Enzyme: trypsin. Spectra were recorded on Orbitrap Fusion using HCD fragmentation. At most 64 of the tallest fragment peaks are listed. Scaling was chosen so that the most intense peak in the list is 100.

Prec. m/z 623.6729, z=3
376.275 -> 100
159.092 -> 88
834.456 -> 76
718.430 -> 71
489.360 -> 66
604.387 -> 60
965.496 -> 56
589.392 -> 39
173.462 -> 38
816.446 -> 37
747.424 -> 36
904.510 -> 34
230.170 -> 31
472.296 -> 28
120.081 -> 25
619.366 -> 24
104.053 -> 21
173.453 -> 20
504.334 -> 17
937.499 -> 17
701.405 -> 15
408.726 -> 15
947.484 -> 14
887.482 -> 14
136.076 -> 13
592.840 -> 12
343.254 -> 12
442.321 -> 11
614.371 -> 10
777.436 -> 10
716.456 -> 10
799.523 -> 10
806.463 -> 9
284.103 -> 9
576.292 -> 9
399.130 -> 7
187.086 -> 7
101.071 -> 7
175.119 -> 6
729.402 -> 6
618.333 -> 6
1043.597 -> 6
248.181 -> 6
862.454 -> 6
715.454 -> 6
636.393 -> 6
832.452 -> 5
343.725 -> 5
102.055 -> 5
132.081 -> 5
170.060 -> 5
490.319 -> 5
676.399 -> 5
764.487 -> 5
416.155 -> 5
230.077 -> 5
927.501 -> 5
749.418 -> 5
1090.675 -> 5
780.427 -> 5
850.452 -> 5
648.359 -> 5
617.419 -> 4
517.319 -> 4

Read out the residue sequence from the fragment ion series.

The precursor ion (m/z 623.6729, charge 3+) has a neutral mass of 1867.997 Da.

From a start of water plus a proton (19.018), the y ions read from the C-terminal end:
y1 376.275: +357.257 = K(+229.16)
y2 489.360: +113.085 = L/I
y3 604.387: +115.027 = D
y4 718.430: +114.043 = N
y5 904.510: +186.080 = W
MH+ exceeds the last y ion by 964.49, corresponding to a stretch that the mass alone does not identify

Start at 1.007 (a proton) and follow the b series from the N-terminus:
b1 343.254: +342.247 = L/I with the terminal +229.16
b2 472.296: +129.042 = E
b3 619.366: +147.070 = F
b4 747.424: +128.058 = Q
b5 834.456: +87.032 = S
b6 965.496: +131.040 = M

So the match is [TMT6plex]-LEFQSMWNDLK[TMT6plex], and its mass works out to 1867.991 Da. Note that the steps do not separate L from I.

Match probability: 99%
Peak labels: 101.071 (imm. Q), 102.055 (imm. E), 104.053 (imm. M), 120.081 (imm. F), 159.092 (imm. W), 230.077 (internal ND), 230.170 (tag ion), 343.254 (b1), 376.275 (y1), 416.155 (internal WND), 472.296 (b2), 489.360 (y2), 604.387 (y3), 619.366 (b3), 701.405 (y4-NH3), 718.430 (y4), 747.424 (b4), 806.463 (a5), 816.446 (b5-H2O), 834.456 (b5), 887.482 (y5-NH3), 904.510 (y5), 937.499 (a6), 947.484 (b6-H2O), 965.496 (b6)